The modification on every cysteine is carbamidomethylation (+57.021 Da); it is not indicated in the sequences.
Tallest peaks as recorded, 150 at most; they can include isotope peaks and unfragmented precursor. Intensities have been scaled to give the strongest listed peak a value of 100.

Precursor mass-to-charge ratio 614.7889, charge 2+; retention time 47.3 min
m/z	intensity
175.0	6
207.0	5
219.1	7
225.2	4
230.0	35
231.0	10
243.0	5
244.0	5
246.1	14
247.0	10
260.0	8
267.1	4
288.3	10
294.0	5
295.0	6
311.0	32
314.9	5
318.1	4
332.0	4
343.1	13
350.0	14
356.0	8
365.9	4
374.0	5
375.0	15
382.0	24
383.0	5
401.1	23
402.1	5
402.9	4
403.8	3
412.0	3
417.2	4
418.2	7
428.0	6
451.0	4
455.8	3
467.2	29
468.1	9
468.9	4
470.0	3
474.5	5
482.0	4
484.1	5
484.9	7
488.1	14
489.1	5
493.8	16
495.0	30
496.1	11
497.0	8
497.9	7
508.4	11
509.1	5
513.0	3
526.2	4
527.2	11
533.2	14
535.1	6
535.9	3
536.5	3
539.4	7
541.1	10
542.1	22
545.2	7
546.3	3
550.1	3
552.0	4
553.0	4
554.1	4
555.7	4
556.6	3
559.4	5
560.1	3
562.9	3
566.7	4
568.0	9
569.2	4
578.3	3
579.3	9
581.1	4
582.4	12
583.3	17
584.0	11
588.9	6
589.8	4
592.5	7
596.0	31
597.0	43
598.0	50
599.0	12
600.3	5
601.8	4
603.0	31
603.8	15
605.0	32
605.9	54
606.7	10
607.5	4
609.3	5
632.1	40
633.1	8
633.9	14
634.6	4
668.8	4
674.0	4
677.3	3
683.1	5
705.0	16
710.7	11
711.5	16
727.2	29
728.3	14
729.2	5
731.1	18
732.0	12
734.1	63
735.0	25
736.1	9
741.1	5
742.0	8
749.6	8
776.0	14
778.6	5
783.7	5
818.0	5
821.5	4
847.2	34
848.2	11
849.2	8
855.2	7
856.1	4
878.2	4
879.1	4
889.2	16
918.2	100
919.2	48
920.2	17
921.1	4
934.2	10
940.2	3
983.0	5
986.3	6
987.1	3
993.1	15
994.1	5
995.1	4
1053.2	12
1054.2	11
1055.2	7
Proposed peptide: YM[+15.9949]AIMDLEAR
Probability: 0.99
Modified residues: oxidation on M2; Mass error: +0.4 ppm; Matched intensity: 32%; Bond coverage: 9 of 9; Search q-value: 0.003
Marked peaks:
y1: 175.0
y2: 246.1
b2: 311.0
y3: 375.0
b3: 382.0
b3 isotope: 383.0
y4: 488.1
y4 isotope: 489.1
b4: 495.0
b4 isotope: 496.1
y9²⁺: 533.2
y5: 603.0
p-H2O²⁺: 605.9
y6: 734.1
y6 isotope: 735.0
b6: 741.1
y7: 847.2
y7 isotope: 848.2
y8: 918.2
y8 isotope: 919.2

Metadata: Enzyme: trypsin. The fragments were produced by CID. Fragment masses are of low resolution, good to about 0.5 m/z.